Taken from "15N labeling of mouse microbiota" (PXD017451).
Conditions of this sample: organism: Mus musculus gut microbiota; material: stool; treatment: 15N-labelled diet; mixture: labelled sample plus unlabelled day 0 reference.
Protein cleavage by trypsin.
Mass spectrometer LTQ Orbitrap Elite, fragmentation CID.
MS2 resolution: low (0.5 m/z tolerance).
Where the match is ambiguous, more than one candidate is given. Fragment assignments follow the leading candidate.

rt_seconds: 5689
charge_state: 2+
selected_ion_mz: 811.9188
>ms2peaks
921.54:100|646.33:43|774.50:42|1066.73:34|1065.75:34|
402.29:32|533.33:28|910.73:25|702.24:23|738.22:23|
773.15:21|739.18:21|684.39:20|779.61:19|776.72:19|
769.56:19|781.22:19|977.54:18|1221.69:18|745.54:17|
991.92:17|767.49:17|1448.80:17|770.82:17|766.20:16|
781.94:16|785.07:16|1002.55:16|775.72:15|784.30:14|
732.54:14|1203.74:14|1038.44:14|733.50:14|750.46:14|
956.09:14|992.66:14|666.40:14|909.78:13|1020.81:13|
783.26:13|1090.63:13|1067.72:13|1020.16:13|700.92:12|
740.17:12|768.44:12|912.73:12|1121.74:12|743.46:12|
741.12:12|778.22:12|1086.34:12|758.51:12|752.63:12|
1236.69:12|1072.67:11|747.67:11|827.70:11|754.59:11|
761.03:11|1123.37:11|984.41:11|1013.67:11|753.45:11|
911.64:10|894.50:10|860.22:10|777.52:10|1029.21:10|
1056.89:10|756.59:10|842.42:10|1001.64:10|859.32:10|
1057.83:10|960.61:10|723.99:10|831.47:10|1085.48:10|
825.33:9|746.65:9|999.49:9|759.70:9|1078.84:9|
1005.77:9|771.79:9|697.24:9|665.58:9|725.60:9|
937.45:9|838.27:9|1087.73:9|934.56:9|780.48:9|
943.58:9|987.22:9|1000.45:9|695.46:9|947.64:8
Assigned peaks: 402.29 -> y4; 533.33 -> y5 +M; 646.33 -> y6 +L; 774.50 -> y7 +Q; 921.54 -> y8 +F; 1121.74 -> y10 +TV; 1236.69 -> y11 +D; 977.54 -> b9; 1090.63 -> b10 +L; 1221.69 -> b11 +M; 1448.80 -> b14 +GGL; 684.39 -> b7-18; 831.47 -> b8-18
Peptide candidates:
1) GTVEDTVFQLMGGLR, probability 0.99
Theoretical neutral mass: 1621.8134 Da
Observed mass: 1621.823 Da
Order not shown by the fragments: G1-E4, T6-V7, G12-L14